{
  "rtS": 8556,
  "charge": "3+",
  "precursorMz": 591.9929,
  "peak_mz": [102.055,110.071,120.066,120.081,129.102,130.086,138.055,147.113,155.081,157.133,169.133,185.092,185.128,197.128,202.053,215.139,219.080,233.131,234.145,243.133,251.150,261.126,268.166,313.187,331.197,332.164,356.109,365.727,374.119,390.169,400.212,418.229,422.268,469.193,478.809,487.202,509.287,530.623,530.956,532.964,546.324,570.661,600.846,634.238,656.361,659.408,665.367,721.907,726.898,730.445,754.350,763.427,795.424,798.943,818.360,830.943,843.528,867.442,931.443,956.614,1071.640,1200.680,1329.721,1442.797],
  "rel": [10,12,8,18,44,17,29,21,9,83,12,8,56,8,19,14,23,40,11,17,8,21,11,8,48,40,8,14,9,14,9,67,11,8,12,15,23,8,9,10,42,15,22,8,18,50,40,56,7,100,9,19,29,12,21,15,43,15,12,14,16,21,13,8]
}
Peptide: LAM[Oxidation]LEEDLLALKSPSK [firm, 99%]
Theoretical neutral mass: 1772.9594 Da | Explained intensity: 86% | Bond coverage: 15 of 15 | Source protein: 3-hydroxyisobutyryl-CoA hydrolase, mitochondrial (HIBCH, Q6NVY1) | Organism: Homo sapiens | Residues whose order the peaks leave open: none
Matched peaks:
y7 730.445
a2 157.133
y4 418.229
b2 185.128
y13 2+ 721.907
y6 659.408
y3 331.197
y1-H2O 129.102
y8 843.528
y5 546.324
internal M[Oxidation]L-CO 233.131
y12 2+ 665.367
b3 332.164
y14 2+ 795.424
internal AM[Oxidation] 219.080
y11 2+ 600.846
y1 147.113
b7 818.360
internal M[Oxidation]L 261.126
y11 1200.680
y14-CH4SO 2+ 763.427
y12-H2O 2+ 656.361
internal LE 243.133
y1-NH3 130.086
y10 1071.640
precursor-CH4SO 3+ 570.661
y15 2+ 830.943
internal LEED 487.202
b8-CH4SO 867.442
internal LE-CO 215.139
y7 2+ 365.727
y9 956.614
internal M[Oxidation]LE 390.169
y12 1329.721
y15-CH4SO 2+ 798.943
b8 931.443
y9 2+ 478.809
b3-CH4SO 268.166
y8 2+ 422.268
y2 234.145
imm(E) 102.055
y14 3+ iso1 530.956
internal EED 374.119
y14 3+ 530.623
y13 1442.797
internal SP 185.092
y3-H2O 313.187
internal EED-H2O 356.109

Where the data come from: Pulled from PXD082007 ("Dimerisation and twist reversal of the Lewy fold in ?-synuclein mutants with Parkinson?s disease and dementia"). Species sampled: Homo sapiens. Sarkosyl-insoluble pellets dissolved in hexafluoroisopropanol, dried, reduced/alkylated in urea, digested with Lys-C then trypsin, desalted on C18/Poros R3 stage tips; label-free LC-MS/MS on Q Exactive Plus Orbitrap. Sample conditions: material: brain; extract: sarkosyl-insoluble fraction; method: label-free LC-MS/MS, Q Exactive Plus. The digestion used trypsin. Tandem mass spectra were obtained by HCD.